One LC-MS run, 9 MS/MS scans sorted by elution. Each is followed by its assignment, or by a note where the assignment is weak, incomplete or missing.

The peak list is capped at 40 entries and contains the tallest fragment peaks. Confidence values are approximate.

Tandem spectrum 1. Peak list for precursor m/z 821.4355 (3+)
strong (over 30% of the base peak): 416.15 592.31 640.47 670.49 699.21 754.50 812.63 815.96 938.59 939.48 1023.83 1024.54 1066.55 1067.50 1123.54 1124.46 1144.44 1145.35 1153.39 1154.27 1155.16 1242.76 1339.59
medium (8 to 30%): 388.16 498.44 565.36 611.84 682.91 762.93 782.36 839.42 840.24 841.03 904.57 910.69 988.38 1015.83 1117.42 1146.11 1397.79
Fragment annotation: 388.16 a2; 416.15 b2; 565.36 y9^2+; 670.49 y11^2+; 699.21 y12^2+; 762.93 y13^2+; 782.36 b6; 812.63 y14^2+; 839.42 b7; 841.03 y15^2+; 904.57 y6; 938.59 b8; 939.48 b8 isotope; 1024.54 y19^2+; 1066.55 b9; 1123.54 b10; 1124.46 b10 isotope; 1144.44 b20^2+; 1242.76 y10; 1339.59 y11
Rank 1: (tmt)-GEP(ox)GPVGVQGPP(ox)GPAGEEGK(tmt)R
Posterior probability: 0.65
Not ruled out: none close
Measured neutral mass: 2461.285 Da

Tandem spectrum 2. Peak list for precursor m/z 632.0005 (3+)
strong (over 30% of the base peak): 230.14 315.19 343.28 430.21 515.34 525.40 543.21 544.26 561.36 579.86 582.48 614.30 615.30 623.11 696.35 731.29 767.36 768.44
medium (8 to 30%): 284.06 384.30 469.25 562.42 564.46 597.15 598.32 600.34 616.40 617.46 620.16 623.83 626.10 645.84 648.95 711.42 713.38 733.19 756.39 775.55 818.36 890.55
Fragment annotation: 384.30 y7^2+; 469.25 y9^2+; 564.46 b9^2+; 582.48 y11^2+; 597.15 y5; 696.35 y6; 713.38 b5-H2O; 731.29 b5; 767.36 y7; 775.55 b13^2+
Rank 1: (tmt)-Q(deam)DLGSPEGIAVDHLGR
Posterior probability: 0.95
Not ruled out: none close
PTMs: a TMT 6/10/11-plex tag on the N-terminus and deamidation on Q1
Molecular formula: C78[13C]4H133N22[15N]O28
Calculated mass: 1892.9795 Da
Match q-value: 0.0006
Measured neutral mass: 1892.980 Da
Residues the ladder does not order: Q1-S5, P6-E7, G8-I9, D12-H13, L14-R16

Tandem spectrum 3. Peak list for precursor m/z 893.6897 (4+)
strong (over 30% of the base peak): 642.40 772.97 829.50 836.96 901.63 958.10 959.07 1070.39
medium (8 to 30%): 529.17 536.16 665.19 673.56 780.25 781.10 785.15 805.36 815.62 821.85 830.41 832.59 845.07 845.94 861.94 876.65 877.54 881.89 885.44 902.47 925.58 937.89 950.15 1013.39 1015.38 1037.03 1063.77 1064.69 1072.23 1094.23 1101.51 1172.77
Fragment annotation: 536.16 y2; 665.19 y3; 673.56 y8^2+; 772.97 b14^2+; 829.50 b15^2+; 845.07 y11^2+; 901.63 y12^2+; 958.10 y13^2+; 1013.39 b9; 1172.77 y17^2+
Rank 1: LNHPVTHVDQSSDNIIIETLNHEHYEC(cam)K(tmt)
Posterior probability: 0.99
Not ruled out: none close
PTMs: carbamidomethylation on C27 and a TMT 6/10/11-plex tag on K28
Molecular formula: C151[13C]4H240N43[15N]O51S
Calculated mass: 3570.7364 Da
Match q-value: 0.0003
Measured neutral mass: 3570.730 Da
Residues the ladder does not order: L1-D9, Q10-S11, S12-N14, E18-L20, N21-Y25, C27-K28

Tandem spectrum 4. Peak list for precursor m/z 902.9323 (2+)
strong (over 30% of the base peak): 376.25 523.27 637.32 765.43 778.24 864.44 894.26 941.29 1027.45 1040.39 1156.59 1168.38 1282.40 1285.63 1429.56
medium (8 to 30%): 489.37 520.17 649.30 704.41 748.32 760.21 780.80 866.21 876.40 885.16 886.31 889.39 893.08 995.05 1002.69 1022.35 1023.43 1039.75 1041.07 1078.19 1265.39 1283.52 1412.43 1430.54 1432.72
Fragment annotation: 376.25 y1; 520.17 b4; 523.27 y2; 637.32 y3; 649.30 b5; 748.32 y4-NH3; 760.21 b6-H2O; 765.43 y4; 778.24 b6; 780.80 y10^2+; 864.44 y5; 894.26 precursor-H2O^2+; 941.29 b7; 1022.35 b8-H2O; 1027.45 y6; 1040.39 b8; 1156.59 y7; 1168.38 b9; 1265.39 b10-NH3; 1282.40 b10; 1283.52 b10 isotope; 1285.63 y8; 1412.43 b11-NH3; 1429.56 b11; 1430.54 b11 isotope; 1432.72 y9
Rank 1: DEQFEEYVQNFK(tmt)
Posterior probability: 0.99
Not ruled out: none close
PTMs: a TMT 6/10/11-plex tag on K12
Molecular formula: C79[13C]4H118N17[15N]O27
Calculated mass: 1803.8518 Da
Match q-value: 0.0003
Measured neutral mass: 1803.850 Da
Residues the ladder does not order: D1-E2

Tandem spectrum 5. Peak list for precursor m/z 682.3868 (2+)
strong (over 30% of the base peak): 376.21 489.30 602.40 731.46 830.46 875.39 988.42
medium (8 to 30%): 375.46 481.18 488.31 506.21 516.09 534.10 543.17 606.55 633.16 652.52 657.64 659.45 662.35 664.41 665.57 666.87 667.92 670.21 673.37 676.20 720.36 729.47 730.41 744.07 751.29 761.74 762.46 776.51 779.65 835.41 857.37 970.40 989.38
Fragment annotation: 376.21 y1; 489.30 y2; 506.21 a5; 516.09 b5-H2O; 534.10 b5; 602.40 y3; 633.16 b6; 673.37 precursor-H2O^2+; 731.46 y4; 830.46 y5; 857.37 b8-H2O; 875.39 b8; 970.40 b9-H2O; 988.42 b9; 989.38 b9 isotope
Rank 1: FGDDVVEIIK(tmt)
Posterior probability: 0.99
Not ruled out: none close
PTMs: a TMT 6/10/11-plex tag on K10
Molecular formula: C60[13C]4H103N12[15N]O19
Calculated mass: 1362.7598 Da
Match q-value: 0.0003
Measured neutral mass: 1362.759 Da
Residues the ladder does not order: F1-V5

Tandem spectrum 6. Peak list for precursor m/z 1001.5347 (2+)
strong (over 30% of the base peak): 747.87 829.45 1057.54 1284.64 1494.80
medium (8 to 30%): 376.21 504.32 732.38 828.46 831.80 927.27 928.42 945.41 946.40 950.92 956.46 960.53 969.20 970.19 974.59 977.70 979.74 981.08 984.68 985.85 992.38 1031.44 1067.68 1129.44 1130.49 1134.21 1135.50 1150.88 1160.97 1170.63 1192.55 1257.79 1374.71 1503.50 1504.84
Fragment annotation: 376.21 y1; 504.32 y2; 732.38 y4; 747.87 y11^2+; 829.45 y12^2+; 928.42 b8-NH3; 945.41 b8; 946.40 b8 isotope; 960.53 y6; 992.38 precursor-H2O^2+; 1057.54 y7; 1170.63 y8; 1284.64 y9; 1494.80 y11
Rank 1: NTEYPLNLPVEDIQK(tmt)
Posterior probability: 0.99
Not ruled out: none close
PTMs: a TMT 6/10/11-plex tag on K15
Molecular formula: C87[13C]4H145N20[15N]O29
Calculated mass: 2001.0622 Da
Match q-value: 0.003
Measured neutral mass: 2001.055 Da
Residues the ladder does not order: N1-E3, P5-L6, V10-E11, D12-I13

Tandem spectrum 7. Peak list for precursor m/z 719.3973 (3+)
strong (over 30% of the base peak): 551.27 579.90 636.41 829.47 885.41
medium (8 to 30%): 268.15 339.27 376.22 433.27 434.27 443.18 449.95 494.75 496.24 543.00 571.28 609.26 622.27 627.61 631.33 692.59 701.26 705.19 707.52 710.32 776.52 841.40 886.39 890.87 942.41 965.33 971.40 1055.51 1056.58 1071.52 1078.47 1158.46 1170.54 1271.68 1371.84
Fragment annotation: 443.18 y7^2+; 494.75 b7^2+; 551.27 b8^2+; 571.28 b9-NH3^2+ or b9-H2O^2+; 579.90 b9^2+; 631.33 b4; 636.41 b10^2+; 841.40 y14^2+; 885.41 y7; 886.39 y7 isotope; 971.40 b7-NH3; 1055.51 y9; 1056.58 y9 isotope; 1158.46 b9; 1271.68 b10
Rank 1: (tmt)-ASSRLEN(deam)LGIPEEELLR
Posterior probability: 0.75
Not ruled out: (tmt)-ASSR(cit)LENLGIPEEELLR - 0.05
The peaks do not settle the modification site.
Measured neutral mass: 2155.170 Da

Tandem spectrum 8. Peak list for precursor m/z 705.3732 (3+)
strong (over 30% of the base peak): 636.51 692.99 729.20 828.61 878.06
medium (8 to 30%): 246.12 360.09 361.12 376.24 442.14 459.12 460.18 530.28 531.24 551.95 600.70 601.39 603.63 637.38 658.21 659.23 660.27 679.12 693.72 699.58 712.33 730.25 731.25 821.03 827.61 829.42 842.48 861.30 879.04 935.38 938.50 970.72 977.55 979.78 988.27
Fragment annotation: 246.12 y2; 360.09 y3; 442.14 y4-NH3; 459.12 y4; 530.28 y5; 600.70 b9^2+; 636.51 b10^2+; 658.21 y6; 659.23 y6 isotope; 692.99 b11^2+; 729.20 y7; 730.25 y7 isotope; 821.03 y16^2+; 842.48 y8; 988.27 b7
Rank 1: (tmt)-NEEDAAELVALAQAVNAR with an M+1 precursor
Posterior probability: 0.65
Not ruled out: (tmt)-N(deam)EEDAAELVALAQAVNAR - 0.20
Measured neutral mass: 2113.098 Da (M+1 peak)

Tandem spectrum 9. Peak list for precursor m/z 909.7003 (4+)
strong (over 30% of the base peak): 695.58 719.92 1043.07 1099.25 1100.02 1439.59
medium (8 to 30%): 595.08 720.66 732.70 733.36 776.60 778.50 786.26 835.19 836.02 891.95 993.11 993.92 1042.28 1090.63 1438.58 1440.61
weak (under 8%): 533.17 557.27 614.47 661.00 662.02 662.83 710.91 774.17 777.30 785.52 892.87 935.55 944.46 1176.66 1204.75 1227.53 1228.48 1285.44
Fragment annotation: 533.17 y4; 614.47 y11^2+; 719.92 y14^2+; 776.60 y15^2+; 786.26 b12^2+; 891.95 b14^2+; 935.55 b15^2+; 944.46 y8; 993.11 b16^2+; 1042.28 b17^2+ or y9-NH3; 1099.25 b18^2+; 1204.75 b21^2+; 1227.53 y11; 1228.48 y11 isotope; 1438.58 y14; 1439.59 b11-H2O; 1440.61 b11-H2O isotope
Rank 1: (tmt)-DNPHFENGETSIVISDVLPGGPADGLLQENDR with an M+1 precursor
Posterior probability: 0.85
Not ruled out: none close
PTMs: a TMT 6/10/11-plex tag on the N-terminus
Molecular formula: C153[13C]4H245N42[15N]O56
Calculated mass: 3633.7750 Da
Measured neutral mass: 3634.772 Da (M+1 peak)
Residues the ladder does not order: D1-I12, V13-I14, P19-G21, P22-D24, G25-Q28, E29-R32

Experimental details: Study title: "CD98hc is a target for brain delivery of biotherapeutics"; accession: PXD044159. The sample material stems from Homo sapiens. Digestion: trypsin. The instrument was Orbitrap Fusion, and the fragmentation method was CID. Fragments were measured at unit resolution, so match them within 0.5 m/z.